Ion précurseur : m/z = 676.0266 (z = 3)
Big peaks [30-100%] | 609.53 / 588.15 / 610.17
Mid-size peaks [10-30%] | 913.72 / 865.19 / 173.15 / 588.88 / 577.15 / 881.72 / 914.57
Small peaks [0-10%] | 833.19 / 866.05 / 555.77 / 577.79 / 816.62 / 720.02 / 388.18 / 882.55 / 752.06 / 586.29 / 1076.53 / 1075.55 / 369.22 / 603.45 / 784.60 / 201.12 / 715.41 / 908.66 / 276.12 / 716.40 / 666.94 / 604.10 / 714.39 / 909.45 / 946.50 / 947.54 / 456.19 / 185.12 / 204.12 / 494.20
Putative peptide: SIPPEGLAQSELM(+15.99)RLPSGK, 90%
Modified residues: oxidation on M13
Molecular formula: C87H148N24O29S
Calculated mass: 2025.0565 Da
Share of listed intensity explained: 49%
Bonds covered: 7 of 18
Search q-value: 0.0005
Protein match: Phenylalanine--tRNA ligase alpha subunit (FARSA, Q9Y285)
Observed mass: 2025.058 Da
Order not fixed by the main ion series: S1-I2, G6-L7, A8-L15, P16-S17, G18-K19
Explained peaks: a2 173.15, b2 201.12, y2 204.12, y4 388.18, y16³⁺ 577.15, y17³⁺ 609.53, y12²⁺ 666.94, y13-H2O²⁺ 714.39, y14²⁺ 752.06, y15²⁺ 816.62, y16²⁺ 865.19, y17²⁺ 913.72

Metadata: Sample: Homo sapiens. Conditions of this sample: strain: HEK293T; material: cells; extract: GFP-Trap immunoprecipitate, on-bead tryptic digest. Digestion was done with trypsin. Note that the data were acquired on Orbitrap Fusion with HCD fragmentation. Fragment masses are of low resolution, good to about 0.5 m/z.